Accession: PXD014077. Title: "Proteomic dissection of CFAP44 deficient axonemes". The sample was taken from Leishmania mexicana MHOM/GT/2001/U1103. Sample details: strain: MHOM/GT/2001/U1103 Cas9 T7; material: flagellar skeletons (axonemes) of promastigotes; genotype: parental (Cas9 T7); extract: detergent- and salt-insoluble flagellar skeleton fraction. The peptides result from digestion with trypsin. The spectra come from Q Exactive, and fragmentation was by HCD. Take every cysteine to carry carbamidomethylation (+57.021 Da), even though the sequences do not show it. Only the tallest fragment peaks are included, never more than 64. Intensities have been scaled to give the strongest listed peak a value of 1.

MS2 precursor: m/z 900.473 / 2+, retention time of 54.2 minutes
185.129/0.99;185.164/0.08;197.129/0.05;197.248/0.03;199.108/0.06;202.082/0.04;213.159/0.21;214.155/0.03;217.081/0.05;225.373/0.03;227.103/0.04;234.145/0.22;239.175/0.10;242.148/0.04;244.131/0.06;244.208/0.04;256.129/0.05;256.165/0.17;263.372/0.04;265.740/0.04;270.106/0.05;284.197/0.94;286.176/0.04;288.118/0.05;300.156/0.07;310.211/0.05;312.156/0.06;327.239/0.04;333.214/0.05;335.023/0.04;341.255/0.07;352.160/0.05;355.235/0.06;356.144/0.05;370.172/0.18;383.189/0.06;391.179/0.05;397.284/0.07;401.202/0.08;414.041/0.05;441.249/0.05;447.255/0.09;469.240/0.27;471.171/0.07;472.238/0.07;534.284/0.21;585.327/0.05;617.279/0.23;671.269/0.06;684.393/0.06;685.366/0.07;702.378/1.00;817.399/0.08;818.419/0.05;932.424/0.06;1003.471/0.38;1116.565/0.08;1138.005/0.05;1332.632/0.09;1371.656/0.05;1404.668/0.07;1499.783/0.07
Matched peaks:
y2: 234.15
y3: 333.21
y4: 447.26
y5: 534.28
y7: 702.38
y8: 817.40
y9: 932.42
y10: 1003.47
y11: 1116.57
y13: 1332.63
b2: 185.13
b3: 284.20
b4: 397.28
b7: 684.39
LV-CO internal: 185.16
SN internal: 202.08
LV internal: 213.16
DT internal: 217.08
PAS internal: 256.13
TLA internal: 286.18
ADT internal: 288.12
LAD internal: 300.16
PASN internal: 370.17
LADT internal: 401.20
PASNV internal: 469.24
Suggested sequence: ALVLADTLADDPASNVSK [high]
Modified residues: none | Chemical formula: C77H130N20O29 | Matched intensity: 71% | Bonds covered: 13 of 17 | Taxon: Leishmania mexicana